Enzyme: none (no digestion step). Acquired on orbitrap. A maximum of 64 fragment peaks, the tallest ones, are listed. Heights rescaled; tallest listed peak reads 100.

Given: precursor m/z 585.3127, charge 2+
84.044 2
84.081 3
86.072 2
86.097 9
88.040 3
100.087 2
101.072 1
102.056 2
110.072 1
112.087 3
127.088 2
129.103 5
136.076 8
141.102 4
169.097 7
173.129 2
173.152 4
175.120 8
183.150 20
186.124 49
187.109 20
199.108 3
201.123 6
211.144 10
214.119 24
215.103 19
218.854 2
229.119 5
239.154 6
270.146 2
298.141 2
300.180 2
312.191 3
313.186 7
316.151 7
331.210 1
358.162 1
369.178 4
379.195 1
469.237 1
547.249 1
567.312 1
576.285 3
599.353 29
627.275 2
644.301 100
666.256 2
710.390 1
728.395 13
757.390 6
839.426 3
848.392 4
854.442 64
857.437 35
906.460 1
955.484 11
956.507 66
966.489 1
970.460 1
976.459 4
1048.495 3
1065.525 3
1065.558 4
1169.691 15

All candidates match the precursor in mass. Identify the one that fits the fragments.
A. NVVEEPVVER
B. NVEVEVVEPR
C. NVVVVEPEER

A. Matched b and y ions stand at 8 for A, 6 for B and 5 for C.

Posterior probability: 99%
Ion assignments: 84.044 -> Imm-E-H2O, 102.056 -> Imm-E, 112.087 -> Imm-R-NH3, 175.120 -> y1, 186.124 -> a2, 214.119 -> b2, 300.180 -> y5++, 313.186 -> b3, 358.162 -> internal-VEE, 599.353 -> y5, 710.390 -> y6-H2O, 728.395 -> y6, 839.426 -> y7-H2O, 857.437 -> y7, 956.507 -> y8